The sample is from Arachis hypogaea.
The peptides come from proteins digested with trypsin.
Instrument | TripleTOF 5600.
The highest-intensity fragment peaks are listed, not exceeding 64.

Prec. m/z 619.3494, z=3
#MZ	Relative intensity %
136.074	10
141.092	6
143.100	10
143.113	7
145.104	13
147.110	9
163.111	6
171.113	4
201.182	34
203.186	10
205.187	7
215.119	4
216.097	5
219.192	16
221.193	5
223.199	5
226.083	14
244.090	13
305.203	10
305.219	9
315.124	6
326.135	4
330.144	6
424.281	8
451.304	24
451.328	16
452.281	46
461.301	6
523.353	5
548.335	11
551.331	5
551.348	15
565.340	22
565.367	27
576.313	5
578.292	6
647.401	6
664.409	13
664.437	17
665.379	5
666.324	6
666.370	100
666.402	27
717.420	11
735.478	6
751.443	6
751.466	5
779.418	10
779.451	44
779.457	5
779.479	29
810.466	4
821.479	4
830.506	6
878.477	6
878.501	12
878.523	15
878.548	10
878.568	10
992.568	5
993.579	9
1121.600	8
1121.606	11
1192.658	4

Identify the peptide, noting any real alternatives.
[iTRAQ8plex]-FVDLVNEAVNK[iTRAQ8plex] (prob. 99%)

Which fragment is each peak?
424.281: a1 | 452.281: b1 | 523.353: a2 | 548.335: y2-NH3 | 551.348: b2 | 565.367: y2 | 647.401: y3-NH3 | 664.437: y3 | 666.370: b3 | 735.478: y4 | 751.466: a4 | 779.457: b4 | 878.523: b5 | 992.568: b6 | 1121.606: b7 | 1192.658: b8

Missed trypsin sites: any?
Missed sites: 0.